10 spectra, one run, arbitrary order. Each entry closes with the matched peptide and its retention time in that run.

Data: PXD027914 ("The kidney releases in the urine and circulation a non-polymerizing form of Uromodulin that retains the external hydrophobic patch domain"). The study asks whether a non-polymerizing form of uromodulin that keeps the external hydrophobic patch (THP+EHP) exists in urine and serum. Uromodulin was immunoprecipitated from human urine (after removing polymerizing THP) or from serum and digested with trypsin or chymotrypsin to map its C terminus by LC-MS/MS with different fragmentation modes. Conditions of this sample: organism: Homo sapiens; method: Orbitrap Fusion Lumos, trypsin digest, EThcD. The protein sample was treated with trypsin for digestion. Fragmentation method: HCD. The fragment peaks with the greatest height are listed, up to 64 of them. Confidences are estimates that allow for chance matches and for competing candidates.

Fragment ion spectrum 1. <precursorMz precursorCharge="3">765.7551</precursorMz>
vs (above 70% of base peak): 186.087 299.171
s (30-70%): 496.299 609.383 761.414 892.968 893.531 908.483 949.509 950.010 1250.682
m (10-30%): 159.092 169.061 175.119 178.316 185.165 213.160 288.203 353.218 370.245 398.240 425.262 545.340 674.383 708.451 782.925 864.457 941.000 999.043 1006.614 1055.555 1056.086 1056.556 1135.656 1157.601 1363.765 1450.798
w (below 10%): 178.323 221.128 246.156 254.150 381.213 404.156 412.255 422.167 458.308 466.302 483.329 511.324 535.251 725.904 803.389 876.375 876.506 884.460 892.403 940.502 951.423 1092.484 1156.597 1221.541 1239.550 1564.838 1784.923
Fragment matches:
m/z 169.06: b2-NH3
m/z 175.12: y1
m/z 185.17: internal LV-CO
m/z 186.09: b2
m/z 213.16: internal LV
m/z 288.20: y2
m/z 299.17: b3
m/z 370.25: a4
m/z 381.21: b4-NH3
m/z 398.24: b4
m/z 422.17: internal GYNS
m/z 425.26: y3
m/z 483.33: a5
m/z 496.30: y4
m/z 511.32: b5
m/z 609.38: y5
m/z 708.45: y6
m/z 725.90: y13++
m/z 782.93: y14++
m/z 864.46: y15++
m/z 876.51: y8-NH3
m/z 884.46: y16-NH3++
m/z 892.97: y16++
m/z 893.53: y8
m/z 940.50: y17-H2O++
m/z 941.00: y17-NH3++
m/z 949.51: y17++
m/z 950.01: y17++ M+1
m/z 999.04: y18++
m/z 1006.61: y9
m/z 1135.66: y10
m/z 1250.68: y11
m/z 1363.77: y12
m/z 1450.80: y13
m/z 1564.84: y14
m/z 1784.92: y16
Hits:
1) GQLVIGYNSLDELQGVLAHIR (99%)
Probable second peptide in the scan: LKASDC(cam)EFWTFFSESVLAR (3+, m/z 765.04): y2 246.16, y4 458.31, y5 545.34, y6 674.38, y7 761.41, y8 908.48, b8 951.42, y9 1055.56, y10 1156.60
tR = 154.2 min

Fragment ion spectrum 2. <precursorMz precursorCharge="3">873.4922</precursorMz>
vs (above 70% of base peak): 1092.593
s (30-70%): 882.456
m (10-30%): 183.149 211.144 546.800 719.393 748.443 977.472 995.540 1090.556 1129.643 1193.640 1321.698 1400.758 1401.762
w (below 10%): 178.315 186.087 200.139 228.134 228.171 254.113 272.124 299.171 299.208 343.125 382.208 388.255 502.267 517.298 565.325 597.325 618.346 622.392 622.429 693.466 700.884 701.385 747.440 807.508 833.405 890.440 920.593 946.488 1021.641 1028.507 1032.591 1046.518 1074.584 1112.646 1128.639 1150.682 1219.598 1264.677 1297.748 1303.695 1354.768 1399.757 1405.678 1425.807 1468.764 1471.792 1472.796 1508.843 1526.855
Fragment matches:
m/z 186.09: internal AN
m/z 200.14: internal KA
m/z 211.14: b2-NH3
m/z 228.13: internal NI
m/z 228.17: b2
m/z 299.17: internal LAN
m/z 299.21: b3
m/z 388.26: y3
m/z 517.30: y4
m/z 546.80: y9++
m/z 597.33: y10++
m/z 618.35: y5
m/z 622.39: internal PILANI
m/z 622.43: b6
m/z 693.47: b7
m/z 701.39: y6-H2O
m/z 719.39: y6
m/z 807.51: b8
m/z 882.46: y7
m/z 920.59: b9
m/z 995.54: y8
m/z 1021.64: b10
m/z 1074.58: y9-H2O
m/z 1092.59: y9
m/z 1150.68: b11
m/z 1193.64: y10
m/z 1264.68: y11
m/z 1297.75: b12
m/z 1303.70: y12-H2O
m/z 1321.70: y12
m/z 1354.77: b13
m/z 1425.81: b14
m/z 1468.76: y13
m/z 1508.84: b15-H2O
m/z 1526.86: b15
Hits:
1) VKAPILANITEFGATPLYTTEQLK (90%)
Probable second peptide in the scan: VDGAWELSDNLMELR (2+, m/z 874.42): b3 272.12, y7 890.44, y8 977.47, y9 1090.56, y10 1219.60, y11 1405.68
tR = 133.7 min

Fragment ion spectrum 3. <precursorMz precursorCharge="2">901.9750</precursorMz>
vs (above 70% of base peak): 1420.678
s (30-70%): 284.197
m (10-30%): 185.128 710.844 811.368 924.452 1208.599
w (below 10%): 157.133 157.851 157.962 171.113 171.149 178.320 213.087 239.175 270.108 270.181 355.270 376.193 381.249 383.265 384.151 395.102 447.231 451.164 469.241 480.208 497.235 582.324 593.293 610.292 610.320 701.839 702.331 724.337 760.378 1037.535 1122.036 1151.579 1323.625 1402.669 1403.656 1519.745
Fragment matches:
m/z 157.13: a2
m/z 171.11: internal AV
m/z 185.13: b2
m/z 213.09: internal PD
m/z 270.11: internal PDG
m/z 270.18: internal AVV
m/z 284.20: b3
m/z 355.27: a4
m/z 376.19: y3
m/z 383.27: b4
m/z 384.15: internal PDGN
m/z 447.23: y4
m/z 497.24: internal PDGNL
m/z 610.29: y5
m/z 610.32: internal PDGNLI
m/z 701.84: y13-H2O++
m/z 702.33: y13-NH3++
m/z 710.84: y13++
m/z 724.34: y6
m/z 760.38: y14++
m/z 811.37: y7
m/z 924.45: y8
m/z 1037.54: y9
m/z 1151.58: y10
m/z 1208.60: y11
m/z 1323.63: y12
m/z 1402.67: y13-H2O
m/z 1403.66: y13-NH3
m/z 1420.68: y13
m/z 1519.75: y14
Hits:
1) IAVVPDGNLISNYANSR (99%)
tR = 101.8 min

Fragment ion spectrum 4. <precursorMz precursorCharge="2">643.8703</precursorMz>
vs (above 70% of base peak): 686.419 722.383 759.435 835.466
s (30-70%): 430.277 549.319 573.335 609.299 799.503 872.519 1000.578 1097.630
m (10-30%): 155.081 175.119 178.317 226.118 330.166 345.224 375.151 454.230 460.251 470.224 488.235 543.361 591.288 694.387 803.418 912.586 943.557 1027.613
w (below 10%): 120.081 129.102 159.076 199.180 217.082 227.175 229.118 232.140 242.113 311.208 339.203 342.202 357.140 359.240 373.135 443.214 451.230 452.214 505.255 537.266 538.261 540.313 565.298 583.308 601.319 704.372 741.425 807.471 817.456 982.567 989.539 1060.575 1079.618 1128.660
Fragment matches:
m/z 159.08: b2
m/z 175.12: y1
m/z 232.14: y2
m/z 242.11: b3-H2O
m/z 330.17: internal TDL
m/z 342.20: internal DLI
m/z 345.22: y3
m/z 357.14: b4-H2O
m/z 375.15: b4
m/z 460.25: y4
m/z 470.22: b5-H2O
m/z 488.24: b5
m/z 573.34: y5
m/z 583.31: b6-H2O
m/z 601.32: b6
m/z 686.42: y6
m/z 799.50: y7
m/z 912.59: y8
m/z 1027.61: y9
m/z 1128.66: y10
Hits:
1) GTTDLILIDLGR (99%)
Probable second peptide in the scan: IAEHSALIPGALDTIAALR (3+, m/z 644.70): y3 359.24, y4 430.28, b4 451.23, b5 538.26, y5 543.36, b6 609.30, b7 722.38, y7 759.44, b8 835.47, y8 872.52, y9 943.56, b10 989.54, y10 1000.58, b11 1060.58, y11 1097.63
tR = 120.2 min

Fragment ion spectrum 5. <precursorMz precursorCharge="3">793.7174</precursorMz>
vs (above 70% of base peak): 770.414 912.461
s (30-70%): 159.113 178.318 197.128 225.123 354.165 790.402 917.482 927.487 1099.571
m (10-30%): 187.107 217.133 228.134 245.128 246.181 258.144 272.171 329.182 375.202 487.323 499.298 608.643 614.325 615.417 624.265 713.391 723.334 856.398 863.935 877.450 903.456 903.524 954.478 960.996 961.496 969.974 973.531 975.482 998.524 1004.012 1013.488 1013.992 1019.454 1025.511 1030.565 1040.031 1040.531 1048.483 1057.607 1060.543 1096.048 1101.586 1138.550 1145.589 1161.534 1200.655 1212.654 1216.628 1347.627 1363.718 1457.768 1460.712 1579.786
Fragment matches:
m/z 197.13: a2
m/z 225.12: b2
m/z 246.18: y2
m/z 354.17: b3
m/z 487.32: y5
m/z 615.42: y6
m/z 624.27: internal PFSEY
m/z 723.33: internal PFSEYV
m/z 790.40: y14++
m/z 863.94: y15++
m/z 903.46: y16-H2O++
m/z 912.46: y16++
m/z 969.97: y17++
m/z 973.53: y9
m/z 1013.49: y18++
m/z 1013.99: y18++ M+1
m/z 1101.59: y10
m/z 1200.66: y11
m/z 1363.72: y12
m/z 1579.79: y14
Hits:
1) (pyro)-QLESDPFSEYVQENDKGAIVK (99%)
tR = 125.9 min

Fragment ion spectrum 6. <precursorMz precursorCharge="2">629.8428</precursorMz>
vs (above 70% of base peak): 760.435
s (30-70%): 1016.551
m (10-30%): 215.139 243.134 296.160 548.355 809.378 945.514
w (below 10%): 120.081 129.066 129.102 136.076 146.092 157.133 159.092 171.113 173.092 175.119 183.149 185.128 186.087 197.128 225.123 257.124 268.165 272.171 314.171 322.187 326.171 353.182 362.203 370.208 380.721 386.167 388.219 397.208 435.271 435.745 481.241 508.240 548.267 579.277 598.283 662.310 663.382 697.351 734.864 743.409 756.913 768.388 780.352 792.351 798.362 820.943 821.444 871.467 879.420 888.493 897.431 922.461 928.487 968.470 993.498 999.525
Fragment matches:
m/z 120.08: immonium F
m/z 129.07: internal AG
m/z 157.13: internal LA-CO
m/z 175.12: y1
m/z 185.13: internal LA
m/z 186.09: internal GQ
m/z 215.14: a2
m/z 225.12: b2-H2O
m/z 243.13: b2
m/z 257.12: internal AGQ
m/z 296.16: b3-H2O
m/z 314.17: b3
m/z 322.19: y2
m/z 326.17: internal PDL
m/z 353.18: b4-H2O
m/z 370.21: internal LAGQ
m/z 380.72: y6++
m/z 435.27: y3
m/z 435.75: y7-H2O++
m/z 481.24: b5-H2O
m/z 548.36: y4
m/z 579.28: b6-NH3
m/z 663.38: y5
m/z 743.41: y6-NH3
m/z 760.44: y6
m/z 871.47: y7-NH3
m/z 888.49: y7
m/z 928.49: y8-NH3
m/z 945.51: y8
m/z 999.53: y9-NH3
m/z 1016.55: y9
Hits:
1) ELAGQPDLLFR (99%)
Probable second peptide in the scan: EAPLDASNVAIFNGETNK (3+, m/z 630.65): y3 362.20, y5 548.27, y6 662.31, b8 798.36, y7 809.38, b9 897.43, y8 922.46, b10 968.47, y9 993.50
tR = 92.3 min

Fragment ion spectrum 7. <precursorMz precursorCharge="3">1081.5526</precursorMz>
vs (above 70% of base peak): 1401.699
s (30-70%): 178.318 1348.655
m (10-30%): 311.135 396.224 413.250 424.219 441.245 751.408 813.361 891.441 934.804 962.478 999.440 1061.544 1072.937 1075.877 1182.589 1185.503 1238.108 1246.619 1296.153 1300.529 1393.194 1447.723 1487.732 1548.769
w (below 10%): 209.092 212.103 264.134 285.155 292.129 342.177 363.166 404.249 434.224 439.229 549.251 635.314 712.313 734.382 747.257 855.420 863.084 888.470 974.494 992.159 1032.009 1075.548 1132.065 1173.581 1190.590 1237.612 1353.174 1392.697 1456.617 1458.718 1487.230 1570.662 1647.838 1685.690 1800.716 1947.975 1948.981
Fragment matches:
m/z 212.10: internal NP
m/z 285.16: internal LGN
m/z 342.18: internal NVQ
m/z 404.25: y3
m/z 413.25: a5
m/z 424.22: b5-NH3
m/z 439.23: internal PNVQ
m/z 441.25: b5
m/z 635.31: b7-NH3
m/z 734.38: b8-NH3
m/z 751.41: b8
m/z 888.47: y16++
m/z 891.44: y7
m/z 962.48: y8
m/z 974.49: y18++
m/z 1032.01: y19++
m/z 1061.54: y9
m/z 1075.55: precursor-H2O+++
m/z 1075.88: precursor-NH3+++
m/z 1132.07: y21++
m/z 1182.59: y22++
m/z 1190.59: y10
m/z 1237.61: y23-H2O++
m/z 1238.11: y23-NH3++
m/z 1246.62: y23++
m/z 1296.15: y24++
m/z 1348.66: y12
m/z 1353.17: y25++
m/z 1392.70: y26-H2O++
m/z 1393.19: y26-NH3++
m/z 1401.70: y26++
m/z 1447.72: y13
m/z 1458.72: y27++
m/z 1487.23: y28++
m/z 1487.73: y28++ M+1
m/z 1548.77: y14
m/z 1647.84: y15
m/z 1947.98: y18
m/z 1948.98: y18 M+1
Hits:
1) VGLGNPNVQTTVDGDKVTVTGEVATQEEKEK (99%)
tR = 77.4 min

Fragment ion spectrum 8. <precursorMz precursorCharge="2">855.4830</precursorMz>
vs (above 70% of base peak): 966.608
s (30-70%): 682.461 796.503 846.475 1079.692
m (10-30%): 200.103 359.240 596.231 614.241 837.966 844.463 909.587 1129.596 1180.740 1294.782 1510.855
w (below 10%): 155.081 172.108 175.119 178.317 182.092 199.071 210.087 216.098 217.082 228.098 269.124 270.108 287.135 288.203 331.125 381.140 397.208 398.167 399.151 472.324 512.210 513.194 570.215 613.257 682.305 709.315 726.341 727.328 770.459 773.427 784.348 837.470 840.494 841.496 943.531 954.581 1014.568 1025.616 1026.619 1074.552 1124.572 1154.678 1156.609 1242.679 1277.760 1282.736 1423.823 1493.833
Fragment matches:
m/z 172.11: a2
m/z 175.12: y1
m/z 182.09: b2-H2O
m/z 199.07: internal SE-H2O
m/z 200.10: b2
m/z 216.10: internal NT
m/z 217.08: internal SE
m/z 269.12: b3-H2O
m/z 270.11: b3-NH3
m/z 287.14: b3
m/z 288.20: y2
m/z 331.13: internal SEN
m/z 359.24: y3
m/z 398.17: b4-H2O
m/z 399.15: b4-NH3
m/z 472.32: y4
m/z 512.21: b5-H2O
m/z 513.19: b5-NH3
m/z 613.26: b6-H2O
m/z 614.24: b6-NH3
m/z 682.46: y6
m/z 726.34: b7-H2O
m/z 727.33: b7-NH3
m/z 784.35: b8-NH3
m/z 796.50: y7
m/z 846.48: precursor-H2O++
m/z 909.59: y8
m/z 966.61: y9
m/z 1079.69: y10
m/z 1180.74: y11
m/z 1277.76: y12-NH3
m/z 1294.78: y12
m/z 1423.82: y13
m/z 1493.83: y14-NH3
m/z 1510.86: y14
Hits:
1) QASENTLGLNPIIALR (99%)
Probable second peptide in the scan: ADDPALDAVAGSVGGALGR (2+, m/z 856.44): y9 773.43, y10 844.46, y11 943.53, y12 1014.57, y13 1129.60, y14 1242.68
tR = 114.1 min

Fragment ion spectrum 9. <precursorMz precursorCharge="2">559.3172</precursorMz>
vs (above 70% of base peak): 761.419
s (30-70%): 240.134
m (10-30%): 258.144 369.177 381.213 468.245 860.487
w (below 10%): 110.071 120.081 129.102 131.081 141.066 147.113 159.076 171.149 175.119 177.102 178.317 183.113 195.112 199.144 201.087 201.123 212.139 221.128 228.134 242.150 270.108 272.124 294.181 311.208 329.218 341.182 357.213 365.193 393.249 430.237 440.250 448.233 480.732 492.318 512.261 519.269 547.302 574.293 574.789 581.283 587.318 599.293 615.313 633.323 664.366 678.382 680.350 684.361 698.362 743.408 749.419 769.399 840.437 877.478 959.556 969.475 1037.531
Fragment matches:
m/z 120.08: immonium F
m/z 129.10: y1-H2O
m/z 131.08: a2
m/z 141.07: b2-H2O
m/z 147.11: y1
m/z 159.08: b2
m/z 171.15: internal VV-CO
m/z 183.11: internal TV-H2O
m/z 199.14: internal VV
m/z 201.12: internal TV
m/z 240.13: b3-H2O
m/z 258.14: b3
m/z 270.11: internal PGD
m/z 272.12: internal GDV
m/z 294.18: y2
m/z 329.22: a4
m/z 357.21: b4
m/z 369.18: internal VPGD
m/z 381.21: y7++
m/z 393.25: y3
m/z 468.25: internal PGDVV
m/z 492.32: y4
m/z 615.31: internal PGDVVF
m/z 664.37: y6
m/z 743.41: y7-H2O
m/z 761.42: y7
m/z 860.49: y8
m/z 959.56: y9
Hits:
1) GTVVPGDVVFK (99%)
tR = 70.2 min

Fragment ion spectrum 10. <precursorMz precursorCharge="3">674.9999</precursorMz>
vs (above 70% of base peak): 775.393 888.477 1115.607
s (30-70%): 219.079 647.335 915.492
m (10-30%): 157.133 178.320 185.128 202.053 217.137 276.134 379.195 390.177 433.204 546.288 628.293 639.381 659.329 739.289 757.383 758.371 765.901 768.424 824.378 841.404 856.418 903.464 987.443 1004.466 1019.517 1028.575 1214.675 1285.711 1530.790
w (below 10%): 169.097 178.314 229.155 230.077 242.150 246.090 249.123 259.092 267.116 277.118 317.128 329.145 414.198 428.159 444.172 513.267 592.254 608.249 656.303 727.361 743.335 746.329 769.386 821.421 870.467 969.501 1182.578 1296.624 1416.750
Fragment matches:
m/z 157.13: a2
m/z 185.13: b2
m/z 230.08: internal ND
m/z 242.15: internal IQ
m/z 259.09: y2-H2O
m/z 329.15: internal NDV
m/z 379.20: y6-H2O++
m/z 414.20: b4
m/z 433.20: y3
m/z 444.17: internal NDVD
m/z 513.27: b5
m/z 546.29: y4
m/z 628.29: b6
m/z 647.34: y5
m/z 727.36: b7
m/z 757.38: y6-H2O
m/z 758.37: y6-NH3
m/z 775.39: y6
m/z 824.38: b8-NH3
m/z 841.40: b8
m/z 870.47: y7-H2O
m/z 888.48: y7
m/z 987.44: b9-NH3
m/z 1004.47: b9
m/z 1019.52: y8
m/z 1182.58: y9
m/z 1296.62: y10
Hits:
1) LANDVDVNYMIQTLREE (99%)
Probable second peptide in the scan: AM(ox)FQNMAVSLFEHELIK (3+, m/z 675.34): b2 219.08, b5 608.25, y5 639.38, b6 739.29, y6 768.42, y7 915.49, y8 1028.58, y9 1115.61, y10 1214.68, y11 1285.71, y12 1416.75, y13 1530.79
tR = 134.1 min